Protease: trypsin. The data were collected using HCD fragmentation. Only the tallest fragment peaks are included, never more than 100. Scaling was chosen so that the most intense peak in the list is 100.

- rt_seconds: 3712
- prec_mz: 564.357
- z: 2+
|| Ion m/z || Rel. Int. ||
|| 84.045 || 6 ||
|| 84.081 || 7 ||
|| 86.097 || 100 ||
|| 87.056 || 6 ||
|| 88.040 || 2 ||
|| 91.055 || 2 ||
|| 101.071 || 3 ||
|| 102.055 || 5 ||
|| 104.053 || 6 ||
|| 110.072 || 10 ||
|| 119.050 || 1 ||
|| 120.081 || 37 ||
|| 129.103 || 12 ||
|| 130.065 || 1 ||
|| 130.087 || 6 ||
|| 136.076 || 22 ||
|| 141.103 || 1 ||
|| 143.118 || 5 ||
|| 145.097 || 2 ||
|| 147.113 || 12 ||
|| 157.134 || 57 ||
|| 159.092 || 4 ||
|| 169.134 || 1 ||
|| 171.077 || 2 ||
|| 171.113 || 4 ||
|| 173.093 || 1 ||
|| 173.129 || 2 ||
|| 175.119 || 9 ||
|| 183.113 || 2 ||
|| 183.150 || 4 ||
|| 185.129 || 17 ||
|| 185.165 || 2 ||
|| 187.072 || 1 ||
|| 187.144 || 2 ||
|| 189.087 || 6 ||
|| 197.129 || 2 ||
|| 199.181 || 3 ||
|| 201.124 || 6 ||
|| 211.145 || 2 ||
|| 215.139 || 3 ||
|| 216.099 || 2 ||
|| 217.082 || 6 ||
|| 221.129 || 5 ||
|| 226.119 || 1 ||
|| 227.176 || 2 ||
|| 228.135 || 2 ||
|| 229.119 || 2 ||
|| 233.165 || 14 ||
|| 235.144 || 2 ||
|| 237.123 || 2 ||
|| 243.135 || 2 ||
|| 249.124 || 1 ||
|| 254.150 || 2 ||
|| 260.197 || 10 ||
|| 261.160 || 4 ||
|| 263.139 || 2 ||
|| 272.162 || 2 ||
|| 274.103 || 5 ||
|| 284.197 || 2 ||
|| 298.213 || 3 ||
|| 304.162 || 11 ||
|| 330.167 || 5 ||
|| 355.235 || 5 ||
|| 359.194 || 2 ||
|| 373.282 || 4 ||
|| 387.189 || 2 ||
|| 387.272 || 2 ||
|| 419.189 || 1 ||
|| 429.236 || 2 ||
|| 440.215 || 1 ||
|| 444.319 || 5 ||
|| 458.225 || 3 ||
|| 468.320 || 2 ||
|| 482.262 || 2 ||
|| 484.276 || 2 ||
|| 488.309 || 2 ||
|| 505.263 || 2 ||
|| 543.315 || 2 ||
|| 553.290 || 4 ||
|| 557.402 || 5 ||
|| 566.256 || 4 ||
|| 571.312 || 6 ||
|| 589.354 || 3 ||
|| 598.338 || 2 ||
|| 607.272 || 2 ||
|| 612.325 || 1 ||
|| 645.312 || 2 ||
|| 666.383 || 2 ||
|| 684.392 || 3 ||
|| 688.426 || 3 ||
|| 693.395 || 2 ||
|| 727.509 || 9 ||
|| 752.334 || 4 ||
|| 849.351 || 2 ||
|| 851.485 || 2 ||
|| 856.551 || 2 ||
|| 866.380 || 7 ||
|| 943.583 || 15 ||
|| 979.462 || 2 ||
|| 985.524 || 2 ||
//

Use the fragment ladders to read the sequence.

Precursor m/z 564.357, charge 2+, neutral mass 1126.699 Da.

Series: y; read from: C-terminus; start: water plus a proton (19.018):
y1 147.113: +128.095 = K
y2 260.197: +113.084 = L/I
y3 373.282: +113.085 = L/I
y4 444.319: +71.037 = A
y5 557.402: +113.083 = L/I
y7 727.509: +170.107 = maybe A + V, or G + L/I; order not shown
y8 856.551: +129.042 = E
y9 943.583: +87.032 = S
MH+ - last y ion: 184.12 = maybe A + L/I; order not shown

The b ladder begins at 1.007 (a proton) and is read from the N-terminus:
b2 185.129: +184.122 = maybe A + L/I; order not shown
b3 272.162: +87.033 = S
b(n) 458.225: +186.063 = maybe W, or A + D, or E + G; order not shown
b(n) 571.312: +113.087 = L/I
b(n) 684.392: +113.080 = L/I

From b 458.225, y 727.509 and the neutral mass: 57.02 = G

Putting the steps together: [184.122 Da]SEGLLALLK. This is not a full sequence. Mass does not tell L from I, so L stands for either.

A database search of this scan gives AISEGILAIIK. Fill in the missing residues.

184.122 Da is AI, whose residues add up to 184.121.
Calculated mass 1126.696 Da; observed 1126.699 Da.

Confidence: 99%
Fragment annotation:
84.045  immonium E-18
84.081  immonium K-17
86.097  immonium L/I
102.055  immonium E
129.103  y1-18
130.087  y1-17
147.113  y1
157.134  a2
173.129  internal IS-28
183.113  internal IS-18
185.129  b2
187.072  internal EG
189.087  internal SE-28
199.181  internal IL-28
201.124  internal IS
217.082  internal SE
227.176  internal IL
254.150  b3-18
260.197  y2
272.162  b3
274.103  internal SEG
284.197  internal GIL
298.213  internal ILA
330.167  internal ISE
355.235  internal GILA
373.282  y3
387.189  internal ISEG
440.215  b5-18
444.319  y4
458.225  b5
543.315  a6
557.402  y5
571.312  b6
666.383  b7-18
684.392  b7
727.509  y7
856.551  y8
943.583  y9
Probable co-eluting peptide: IGGTYDMTYVTLDIK (3+), giving b2 171.113, b3 228.135, y4 488.309, y5 589.354, b6 607.272, y6 688.426, y7 851.485